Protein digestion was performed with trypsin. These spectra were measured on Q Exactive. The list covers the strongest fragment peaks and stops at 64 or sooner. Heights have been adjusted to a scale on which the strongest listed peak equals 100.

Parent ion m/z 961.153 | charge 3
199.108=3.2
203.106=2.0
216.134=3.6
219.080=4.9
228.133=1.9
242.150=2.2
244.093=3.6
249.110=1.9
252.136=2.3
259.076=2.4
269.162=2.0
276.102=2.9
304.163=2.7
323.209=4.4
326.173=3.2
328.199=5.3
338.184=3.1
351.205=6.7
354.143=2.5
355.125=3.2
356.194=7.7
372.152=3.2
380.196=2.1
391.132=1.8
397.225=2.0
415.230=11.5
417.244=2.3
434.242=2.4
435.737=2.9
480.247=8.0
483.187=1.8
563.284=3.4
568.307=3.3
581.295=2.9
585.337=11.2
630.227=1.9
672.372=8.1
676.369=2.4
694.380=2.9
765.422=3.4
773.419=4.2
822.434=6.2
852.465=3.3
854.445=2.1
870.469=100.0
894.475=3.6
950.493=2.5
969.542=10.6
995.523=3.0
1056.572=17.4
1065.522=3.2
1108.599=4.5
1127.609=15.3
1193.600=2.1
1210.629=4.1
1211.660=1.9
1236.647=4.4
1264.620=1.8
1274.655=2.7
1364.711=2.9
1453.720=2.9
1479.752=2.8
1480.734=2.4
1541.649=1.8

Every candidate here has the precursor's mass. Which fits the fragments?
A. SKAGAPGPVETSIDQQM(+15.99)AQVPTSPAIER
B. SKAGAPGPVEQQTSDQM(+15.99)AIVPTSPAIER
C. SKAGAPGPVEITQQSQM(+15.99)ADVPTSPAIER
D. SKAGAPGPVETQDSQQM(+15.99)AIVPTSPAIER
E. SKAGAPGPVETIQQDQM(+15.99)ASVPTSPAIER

Choice E, SKAGAPGPVETIQQDQM(+15.99)ASVPTSPAIER.

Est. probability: 0.99
Peak assignments: y2 (304.163), y3 (417.244), y5 (585.337), y6 (672.372), y7 (773.419), y8 (870.469), y8²⁺ (435.737), y9 (969.542), y10 (1056.572), y11 (1127.609), y12 (1274.655), b2 (216.134), b5 (415.230), b9 (765.422), b10 (894.475), b11 (995.523), b12 (1108.599), b13 (1236.647), b14 (1364.711), b15 (1479.752), y5-NH3 (568.307), y8-H2O (852.465), b2-NH3 (199.108), b3-H2O (269.162), b5-H2O (397.225), internal M(+15.99)A (219.080), internal IQ (242.150), internal QD (244.093), internal PGP (252.136), internal QM(+15.99) (276.102), internal PVE (326.173), internal KAGA (328.199), internal PGPV (351.205), internal QQD (372.152), internal DQM(+15.99) (391.132), internal PGPVE (480.247), internal PGPVET (581.295)